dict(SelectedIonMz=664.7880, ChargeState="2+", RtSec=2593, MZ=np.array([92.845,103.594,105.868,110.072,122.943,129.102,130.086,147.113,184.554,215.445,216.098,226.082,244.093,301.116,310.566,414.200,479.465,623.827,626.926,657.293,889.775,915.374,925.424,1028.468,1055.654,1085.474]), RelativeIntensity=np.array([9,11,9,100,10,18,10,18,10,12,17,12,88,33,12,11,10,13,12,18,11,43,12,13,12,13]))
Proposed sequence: NEGIEESEM[Oxidation]FK
Confidence: secure, 99%
Modifications: oxidation on M9
Formula: C55H85N13O23S
Calculated mass: 1327.5602 Da
Mass error: +0.9 ppm
Intensity explained: 55%
Cleavages seen: 5 of 10
Ion assignments: 129.102 is y1-H2O, 130.086 is y1-NH3, 147.113 is y1, 216.098 is a2, 226.082 is b2-H2O, 244.093 is b2, 301.116 is b3, 414.200 is b4, 657.293 is y5, 915.374 is y7, 1028.468 is y8, 1085.474 is y9

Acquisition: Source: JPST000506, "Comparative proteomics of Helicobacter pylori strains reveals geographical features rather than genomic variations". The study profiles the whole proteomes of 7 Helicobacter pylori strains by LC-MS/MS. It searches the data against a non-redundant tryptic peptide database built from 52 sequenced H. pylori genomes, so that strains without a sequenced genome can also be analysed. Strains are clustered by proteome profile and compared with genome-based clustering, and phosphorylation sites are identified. Experimental condition: organism: Helicobacter pylori. Protease used: trypsin.